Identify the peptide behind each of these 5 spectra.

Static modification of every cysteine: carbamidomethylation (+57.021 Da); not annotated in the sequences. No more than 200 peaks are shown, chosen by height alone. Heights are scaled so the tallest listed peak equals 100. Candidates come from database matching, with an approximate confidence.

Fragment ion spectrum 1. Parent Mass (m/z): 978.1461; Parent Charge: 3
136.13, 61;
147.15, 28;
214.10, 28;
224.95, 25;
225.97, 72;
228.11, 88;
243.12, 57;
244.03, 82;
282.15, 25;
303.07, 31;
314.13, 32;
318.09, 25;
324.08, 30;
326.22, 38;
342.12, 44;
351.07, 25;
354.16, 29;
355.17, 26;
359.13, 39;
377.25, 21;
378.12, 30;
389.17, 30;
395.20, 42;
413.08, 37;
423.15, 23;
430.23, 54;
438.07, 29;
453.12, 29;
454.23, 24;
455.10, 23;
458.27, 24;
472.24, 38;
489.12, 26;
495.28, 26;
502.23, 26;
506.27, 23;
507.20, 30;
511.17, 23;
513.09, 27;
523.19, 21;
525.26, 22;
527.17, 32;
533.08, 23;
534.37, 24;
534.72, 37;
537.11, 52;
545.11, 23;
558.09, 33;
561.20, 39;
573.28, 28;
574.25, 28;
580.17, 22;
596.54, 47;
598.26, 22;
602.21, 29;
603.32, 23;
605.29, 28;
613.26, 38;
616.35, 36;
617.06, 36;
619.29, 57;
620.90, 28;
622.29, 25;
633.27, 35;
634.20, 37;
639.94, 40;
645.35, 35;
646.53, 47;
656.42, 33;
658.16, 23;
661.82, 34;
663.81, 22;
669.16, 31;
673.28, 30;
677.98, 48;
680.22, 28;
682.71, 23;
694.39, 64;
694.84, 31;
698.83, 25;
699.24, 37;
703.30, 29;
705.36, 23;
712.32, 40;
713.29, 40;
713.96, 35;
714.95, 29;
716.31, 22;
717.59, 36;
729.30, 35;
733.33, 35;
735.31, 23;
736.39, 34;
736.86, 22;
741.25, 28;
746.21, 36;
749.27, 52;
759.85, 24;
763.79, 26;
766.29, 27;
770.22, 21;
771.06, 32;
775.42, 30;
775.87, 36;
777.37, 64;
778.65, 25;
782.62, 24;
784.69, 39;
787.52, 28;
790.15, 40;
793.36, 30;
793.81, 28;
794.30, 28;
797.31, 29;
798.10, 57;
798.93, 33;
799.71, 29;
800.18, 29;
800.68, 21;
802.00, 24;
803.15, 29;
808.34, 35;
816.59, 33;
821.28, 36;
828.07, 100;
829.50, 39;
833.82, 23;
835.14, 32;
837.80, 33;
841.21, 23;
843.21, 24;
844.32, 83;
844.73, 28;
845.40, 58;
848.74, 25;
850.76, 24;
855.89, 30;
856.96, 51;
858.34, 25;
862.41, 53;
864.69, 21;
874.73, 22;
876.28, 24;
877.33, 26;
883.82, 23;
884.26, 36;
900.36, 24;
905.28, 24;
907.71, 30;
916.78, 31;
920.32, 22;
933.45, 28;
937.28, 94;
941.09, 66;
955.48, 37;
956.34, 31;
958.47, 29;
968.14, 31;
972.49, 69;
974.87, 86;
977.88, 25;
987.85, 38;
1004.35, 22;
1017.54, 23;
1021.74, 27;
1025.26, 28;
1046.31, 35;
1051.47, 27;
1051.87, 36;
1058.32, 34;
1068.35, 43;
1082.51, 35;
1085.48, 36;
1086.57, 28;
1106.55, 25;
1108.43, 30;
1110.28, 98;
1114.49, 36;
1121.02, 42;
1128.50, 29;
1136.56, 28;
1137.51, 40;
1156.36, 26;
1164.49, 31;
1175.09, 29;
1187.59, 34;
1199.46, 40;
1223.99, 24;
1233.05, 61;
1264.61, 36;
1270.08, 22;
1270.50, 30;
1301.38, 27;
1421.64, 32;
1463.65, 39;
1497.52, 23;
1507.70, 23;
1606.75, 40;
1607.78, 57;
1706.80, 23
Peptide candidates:
1) VQNQYGPSESHVVSAYTLQGAATNWPK [90%]
Molecular formula: C130H194N36O42
Monoisotopic mass: 2931.4151 Da
Species: Trichodesmium erythraeum
Order taken from the database: V1-Q2, Q4-Y5, G6-V12, S14-T17, G20-A21, T23-N24
Explained peaks: Imm-Y 136.13, y1 147.15, b2 228.11, y2 244.03, a3 314.13, b3 342.12, y3 430.23, a5 or b11-18(2+) 605.29, b5 633.27, y5 645.35, b12(2+) 663.81, y6 716.31, y8 844.32, y9 972.49, y10 1085.48, y10 13C 1086.57, y14 1507.70, y15 1606.75

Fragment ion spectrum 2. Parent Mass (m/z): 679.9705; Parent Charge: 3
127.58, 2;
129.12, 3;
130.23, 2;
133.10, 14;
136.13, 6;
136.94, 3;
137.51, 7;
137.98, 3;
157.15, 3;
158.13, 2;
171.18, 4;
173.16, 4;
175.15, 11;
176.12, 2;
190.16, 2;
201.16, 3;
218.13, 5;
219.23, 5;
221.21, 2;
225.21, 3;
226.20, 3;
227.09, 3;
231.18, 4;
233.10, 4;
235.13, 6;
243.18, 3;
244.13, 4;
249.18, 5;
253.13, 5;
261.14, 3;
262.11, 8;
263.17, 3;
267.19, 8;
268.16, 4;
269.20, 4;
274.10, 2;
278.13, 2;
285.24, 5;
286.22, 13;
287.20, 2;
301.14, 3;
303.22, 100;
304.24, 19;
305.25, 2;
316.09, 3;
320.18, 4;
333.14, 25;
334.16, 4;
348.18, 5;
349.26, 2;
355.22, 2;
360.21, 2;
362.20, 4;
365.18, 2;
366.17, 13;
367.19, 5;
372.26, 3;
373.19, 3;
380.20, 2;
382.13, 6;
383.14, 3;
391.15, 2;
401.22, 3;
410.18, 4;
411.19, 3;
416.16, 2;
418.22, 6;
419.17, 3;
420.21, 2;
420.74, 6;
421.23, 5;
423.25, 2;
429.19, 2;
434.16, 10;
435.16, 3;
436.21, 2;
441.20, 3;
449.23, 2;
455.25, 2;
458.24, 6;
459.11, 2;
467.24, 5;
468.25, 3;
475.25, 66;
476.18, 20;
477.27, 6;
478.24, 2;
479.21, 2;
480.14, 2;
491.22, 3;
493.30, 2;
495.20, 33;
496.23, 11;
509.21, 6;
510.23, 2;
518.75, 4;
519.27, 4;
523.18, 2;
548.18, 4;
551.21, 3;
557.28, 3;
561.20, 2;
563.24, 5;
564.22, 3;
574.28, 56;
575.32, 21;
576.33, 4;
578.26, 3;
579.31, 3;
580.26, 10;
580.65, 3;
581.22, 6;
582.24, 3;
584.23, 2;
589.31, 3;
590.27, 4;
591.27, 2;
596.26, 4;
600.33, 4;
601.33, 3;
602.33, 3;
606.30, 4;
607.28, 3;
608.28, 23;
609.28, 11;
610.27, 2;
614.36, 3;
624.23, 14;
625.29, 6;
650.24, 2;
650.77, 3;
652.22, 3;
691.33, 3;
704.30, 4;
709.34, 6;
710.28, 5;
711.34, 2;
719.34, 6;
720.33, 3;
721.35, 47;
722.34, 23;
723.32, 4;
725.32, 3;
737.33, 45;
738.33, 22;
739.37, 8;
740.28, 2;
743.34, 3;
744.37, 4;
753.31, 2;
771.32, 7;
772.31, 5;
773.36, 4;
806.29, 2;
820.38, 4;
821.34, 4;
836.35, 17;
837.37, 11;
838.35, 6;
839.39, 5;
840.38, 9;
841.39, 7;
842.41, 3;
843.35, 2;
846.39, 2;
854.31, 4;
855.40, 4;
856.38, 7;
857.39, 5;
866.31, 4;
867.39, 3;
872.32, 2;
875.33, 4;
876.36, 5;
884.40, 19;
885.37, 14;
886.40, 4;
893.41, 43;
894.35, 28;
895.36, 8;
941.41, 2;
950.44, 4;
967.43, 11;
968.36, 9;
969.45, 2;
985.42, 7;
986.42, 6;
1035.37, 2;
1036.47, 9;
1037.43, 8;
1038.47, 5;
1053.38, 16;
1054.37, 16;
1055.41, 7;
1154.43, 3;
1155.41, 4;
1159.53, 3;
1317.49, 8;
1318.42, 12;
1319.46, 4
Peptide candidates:
1) IDHELEFTCGDFVGDQR [99%]
Molecular formula: C87H128N24O31S
Monoisotopic mass: 2036.8898 Da
Species: Trichodesmium erythraeum
Order taken from the database: I1-H3
Explained peaks: y1 175.15, y2-17 286.22, y2 303.22, b3 366.17, y3 418.22, y4 475.25, y4 13C 476.18, b4 495.20, b4 13C 496.23, y5 574.28, y5 13C 575.32, a5 580.26, b5 608.28, b5 13C 609.28, y6 721.35, y6 13C 722.34, b6 737.33, b6 13C 738.33, y7 836.35, y7 13C 837.37, b7 884.40, y8 893.41, y8 13C 894.35, b8-18 967.43, b8 985.42, y9 1053.38, y10 1154.43, b11 1317.49

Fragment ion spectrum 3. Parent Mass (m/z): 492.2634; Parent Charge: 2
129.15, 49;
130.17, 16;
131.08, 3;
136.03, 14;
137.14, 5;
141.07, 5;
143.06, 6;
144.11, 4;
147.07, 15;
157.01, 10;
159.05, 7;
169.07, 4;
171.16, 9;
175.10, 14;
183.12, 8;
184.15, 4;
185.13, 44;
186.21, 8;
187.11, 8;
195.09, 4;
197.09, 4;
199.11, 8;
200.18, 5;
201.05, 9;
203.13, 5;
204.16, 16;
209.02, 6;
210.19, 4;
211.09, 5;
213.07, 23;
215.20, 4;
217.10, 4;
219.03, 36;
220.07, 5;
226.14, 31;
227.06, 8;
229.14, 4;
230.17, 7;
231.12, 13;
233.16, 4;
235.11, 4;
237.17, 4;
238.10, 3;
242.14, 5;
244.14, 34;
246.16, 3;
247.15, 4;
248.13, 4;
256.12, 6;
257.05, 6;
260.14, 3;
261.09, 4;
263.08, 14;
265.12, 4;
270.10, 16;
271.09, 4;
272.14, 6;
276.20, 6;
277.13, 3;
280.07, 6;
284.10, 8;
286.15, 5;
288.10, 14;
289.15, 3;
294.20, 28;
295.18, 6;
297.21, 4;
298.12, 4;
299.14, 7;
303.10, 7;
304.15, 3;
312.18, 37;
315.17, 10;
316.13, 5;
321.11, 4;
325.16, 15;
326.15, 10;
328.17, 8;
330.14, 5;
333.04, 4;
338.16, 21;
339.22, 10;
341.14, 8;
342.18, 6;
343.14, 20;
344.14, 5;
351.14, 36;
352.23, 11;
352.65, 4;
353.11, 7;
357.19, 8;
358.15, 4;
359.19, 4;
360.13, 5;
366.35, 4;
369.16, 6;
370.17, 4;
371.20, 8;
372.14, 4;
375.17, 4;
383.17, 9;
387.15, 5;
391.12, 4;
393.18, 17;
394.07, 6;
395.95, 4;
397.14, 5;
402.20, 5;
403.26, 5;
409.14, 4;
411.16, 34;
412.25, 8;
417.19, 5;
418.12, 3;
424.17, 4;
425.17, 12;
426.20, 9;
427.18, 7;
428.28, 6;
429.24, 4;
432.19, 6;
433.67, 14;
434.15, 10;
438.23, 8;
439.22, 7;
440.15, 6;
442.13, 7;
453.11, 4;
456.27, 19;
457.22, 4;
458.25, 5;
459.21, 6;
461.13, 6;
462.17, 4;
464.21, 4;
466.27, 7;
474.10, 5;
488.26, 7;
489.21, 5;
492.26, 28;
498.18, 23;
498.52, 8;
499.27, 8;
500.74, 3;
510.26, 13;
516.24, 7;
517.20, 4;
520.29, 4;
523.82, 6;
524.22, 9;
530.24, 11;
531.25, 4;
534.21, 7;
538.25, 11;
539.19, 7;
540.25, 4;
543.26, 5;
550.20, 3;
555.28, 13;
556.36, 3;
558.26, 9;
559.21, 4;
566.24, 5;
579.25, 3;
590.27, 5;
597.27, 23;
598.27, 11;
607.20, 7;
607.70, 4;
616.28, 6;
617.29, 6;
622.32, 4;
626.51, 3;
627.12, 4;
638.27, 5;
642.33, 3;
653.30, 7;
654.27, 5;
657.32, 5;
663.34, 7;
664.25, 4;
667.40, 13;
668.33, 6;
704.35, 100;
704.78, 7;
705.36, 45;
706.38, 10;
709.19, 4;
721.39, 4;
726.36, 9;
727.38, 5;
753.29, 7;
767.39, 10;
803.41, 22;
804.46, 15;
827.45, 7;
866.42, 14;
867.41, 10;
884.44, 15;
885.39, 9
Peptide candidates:
1) VGTEVFFGK [99%]
Molecular formula: C47H70N10O13
Monoisotopic mass: 982.5124 Da
Species: Trichodesmium erythraeum
Order taken from the database: none
Explained peaks: a2 129.15, y1 147.07, b2 157.01, y2 204.16, y3 351.14, y3 13C 352.23, b4-18 369.16, b4 387.15, y4 498.18, y5 597.27, y5 13C 598.27, y6 726.36, y6 13C 727.38, y8-18 866.42, y8 884.44, y8 13C 885.39

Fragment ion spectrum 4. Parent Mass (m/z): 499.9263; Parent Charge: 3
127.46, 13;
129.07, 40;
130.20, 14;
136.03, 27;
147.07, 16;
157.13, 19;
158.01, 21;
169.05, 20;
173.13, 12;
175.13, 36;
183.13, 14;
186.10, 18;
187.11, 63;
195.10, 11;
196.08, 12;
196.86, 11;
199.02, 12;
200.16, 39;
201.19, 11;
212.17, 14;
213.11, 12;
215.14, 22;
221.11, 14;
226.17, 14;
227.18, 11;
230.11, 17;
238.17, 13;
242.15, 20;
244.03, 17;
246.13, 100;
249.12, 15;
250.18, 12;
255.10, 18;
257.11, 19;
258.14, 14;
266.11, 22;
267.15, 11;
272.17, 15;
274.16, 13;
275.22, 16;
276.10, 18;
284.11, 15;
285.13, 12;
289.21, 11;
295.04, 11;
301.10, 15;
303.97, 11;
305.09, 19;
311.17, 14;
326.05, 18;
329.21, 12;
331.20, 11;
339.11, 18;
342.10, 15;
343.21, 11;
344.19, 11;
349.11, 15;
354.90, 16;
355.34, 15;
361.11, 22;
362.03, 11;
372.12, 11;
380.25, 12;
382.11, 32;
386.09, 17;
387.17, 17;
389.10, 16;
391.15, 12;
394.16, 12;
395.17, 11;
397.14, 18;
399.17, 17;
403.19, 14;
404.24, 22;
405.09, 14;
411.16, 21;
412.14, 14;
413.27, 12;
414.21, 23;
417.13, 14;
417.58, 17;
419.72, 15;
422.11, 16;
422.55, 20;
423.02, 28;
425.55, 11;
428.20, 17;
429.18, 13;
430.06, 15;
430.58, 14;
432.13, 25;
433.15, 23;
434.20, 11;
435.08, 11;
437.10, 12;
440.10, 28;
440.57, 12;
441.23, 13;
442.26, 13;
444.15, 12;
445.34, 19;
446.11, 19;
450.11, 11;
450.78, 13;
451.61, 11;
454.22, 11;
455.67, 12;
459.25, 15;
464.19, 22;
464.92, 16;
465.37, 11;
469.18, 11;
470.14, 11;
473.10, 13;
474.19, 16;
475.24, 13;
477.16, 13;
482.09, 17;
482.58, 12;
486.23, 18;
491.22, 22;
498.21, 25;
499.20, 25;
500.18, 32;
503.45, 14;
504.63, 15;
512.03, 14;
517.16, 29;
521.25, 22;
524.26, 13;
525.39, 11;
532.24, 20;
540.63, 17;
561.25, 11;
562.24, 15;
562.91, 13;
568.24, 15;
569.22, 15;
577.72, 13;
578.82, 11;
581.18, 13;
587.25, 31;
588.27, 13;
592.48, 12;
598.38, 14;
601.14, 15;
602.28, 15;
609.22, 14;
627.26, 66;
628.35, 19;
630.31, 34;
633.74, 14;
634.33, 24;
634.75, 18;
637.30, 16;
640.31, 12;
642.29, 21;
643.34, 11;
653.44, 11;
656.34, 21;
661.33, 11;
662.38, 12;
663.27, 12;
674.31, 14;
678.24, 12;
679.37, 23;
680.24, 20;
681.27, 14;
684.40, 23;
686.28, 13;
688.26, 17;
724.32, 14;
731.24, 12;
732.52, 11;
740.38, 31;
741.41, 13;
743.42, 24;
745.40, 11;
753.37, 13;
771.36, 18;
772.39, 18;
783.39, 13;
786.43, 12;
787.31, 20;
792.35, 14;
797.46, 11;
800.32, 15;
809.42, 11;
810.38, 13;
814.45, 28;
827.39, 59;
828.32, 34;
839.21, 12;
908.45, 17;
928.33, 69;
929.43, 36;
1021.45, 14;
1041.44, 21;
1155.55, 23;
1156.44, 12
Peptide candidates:
1) LTQNLTSIEHDAR [99%]
Molecular formula: C62H104N20O23
Monoisotopic mass: 1496.7583 Da
Species: Trichodesmium erythraeum
Order taken from the database: L1-T2, E9-H10
Explained peaks: y1 175.13, a2 187.11, b2 215.14, y2 246.13, y3 361.11, y7(2+) 414.21, y8(2+) 464.92, y9(2+) 521.25, y5 627.26, y5 13C 628.35, y11(2+) 642.29, y6 740.38, y6 13C 741.41, y7 827.39, y7 13C 828.32, y8 928.33, y8 13C 929.43, y9 1041.44, y10 1155.55, y10 13C 1156.44

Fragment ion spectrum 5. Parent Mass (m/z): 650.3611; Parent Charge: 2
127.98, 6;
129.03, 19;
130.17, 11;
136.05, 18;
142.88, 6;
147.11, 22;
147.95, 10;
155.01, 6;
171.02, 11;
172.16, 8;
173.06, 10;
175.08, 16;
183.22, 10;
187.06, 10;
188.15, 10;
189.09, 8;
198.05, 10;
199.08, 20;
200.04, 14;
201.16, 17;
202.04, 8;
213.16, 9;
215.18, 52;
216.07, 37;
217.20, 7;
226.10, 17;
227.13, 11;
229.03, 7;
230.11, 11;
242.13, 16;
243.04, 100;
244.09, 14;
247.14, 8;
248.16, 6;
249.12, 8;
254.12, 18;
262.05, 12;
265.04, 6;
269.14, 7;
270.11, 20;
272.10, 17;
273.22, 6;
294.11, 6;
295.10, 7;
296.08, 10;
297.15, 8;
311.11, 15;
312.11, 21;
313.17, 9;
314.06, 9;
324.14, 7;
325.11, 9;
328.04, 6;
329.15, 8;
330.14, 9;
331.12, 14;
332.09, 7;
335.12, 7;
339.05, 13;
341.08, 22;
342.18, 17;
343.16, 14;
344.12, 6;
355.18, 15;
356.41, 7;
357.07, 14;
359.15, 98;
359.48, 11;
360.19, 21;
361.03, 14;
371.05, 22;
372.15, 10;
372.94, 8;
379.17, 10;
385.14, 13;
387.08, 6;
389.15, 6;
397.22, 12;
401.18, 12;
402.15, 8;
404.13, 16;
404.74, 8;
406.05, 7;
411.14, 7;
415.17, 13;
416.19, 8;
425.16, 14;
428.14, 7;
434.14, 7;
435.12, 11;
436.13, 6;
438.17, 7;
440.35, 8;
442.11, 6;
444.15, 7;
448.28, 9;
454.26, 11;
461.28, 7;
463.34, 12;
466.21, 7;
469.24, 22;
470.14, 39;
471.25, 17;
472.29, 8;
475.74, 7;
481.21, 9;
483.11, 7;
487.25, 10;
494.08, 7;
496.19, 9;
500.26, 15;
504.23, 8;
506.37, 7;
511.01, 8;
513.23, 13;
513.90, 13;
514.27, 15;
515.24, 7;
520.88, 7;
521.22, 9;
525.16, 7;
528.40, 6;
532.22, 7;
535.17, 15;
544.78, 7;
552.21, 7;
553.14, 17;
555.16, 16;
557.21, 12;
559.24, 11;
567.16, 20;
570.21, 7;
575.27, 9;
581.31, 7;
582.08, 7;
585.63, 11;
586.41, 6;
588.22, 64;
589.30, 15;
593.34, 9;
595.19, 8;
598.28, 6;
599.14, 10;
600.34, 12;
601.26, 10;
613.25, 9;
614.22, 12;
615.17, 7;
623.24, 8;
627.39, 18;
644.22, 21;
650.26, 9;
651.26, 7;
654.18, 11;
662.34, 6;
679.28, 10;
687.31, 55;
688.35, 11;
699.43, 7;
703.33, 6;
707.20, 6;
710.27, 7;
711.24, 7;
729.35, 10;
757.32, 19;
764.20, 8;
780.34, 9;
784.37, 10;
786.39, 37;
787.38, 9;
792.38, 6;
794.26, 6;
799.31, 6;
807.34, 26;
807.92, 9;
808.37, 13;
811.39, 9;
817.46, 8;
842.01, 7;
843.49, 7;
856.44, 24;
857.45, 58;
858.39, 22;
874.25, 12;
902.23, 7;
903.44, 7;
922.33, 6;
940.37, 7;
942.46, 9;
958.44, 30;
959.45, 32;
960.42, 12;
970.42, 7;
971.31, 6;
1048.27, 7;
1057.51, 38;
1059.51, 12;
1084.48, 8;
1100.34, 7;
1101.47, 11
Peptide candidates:
1) IEVTAVVTQPDK [99%]
Molecular formula: C57H98N14O20
Monoisotopic mass: 1298.7082 Da
Species: Trichodesmium erythraeum
Order taken from the database: I1-E2
Explained peaks: y1-18 129.03, y1 147.11, a2 215.18, b2 243.04, y2 262.05, b3-18 324.14, y3-18 341.08, b3 342.18, y3 359.15, a4 415.17, b4-18 425.16, y4-17 470.14, y4 487.25, b5-18 496.19, b5 514.27, y5-18 570.21, y5 588.22, y5 13C 589.30, b6 613.25, y6 687.31, y6 13C 688.35, y7 786.39, y7 13C 787.38, y8 857.45, y8 13C 858.39, y9 958.44, y10 1057.51

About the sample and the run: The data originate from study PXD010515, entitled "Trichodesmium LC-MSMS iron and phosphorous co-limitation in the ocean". Source organism: Trichodesmium erythraeum IMS101. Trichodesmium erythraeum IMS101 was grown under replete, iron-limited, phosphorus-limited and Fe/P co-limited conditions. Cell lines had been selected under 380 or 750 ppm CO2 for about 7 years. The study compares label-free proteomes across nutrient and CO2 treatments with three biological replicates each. Sample details: strain: IMS101. Protease: trypsin. The mass spectrometer was Orbitrap Fusion. Fragment masses are of low resolution, good to about 0.5 m/z.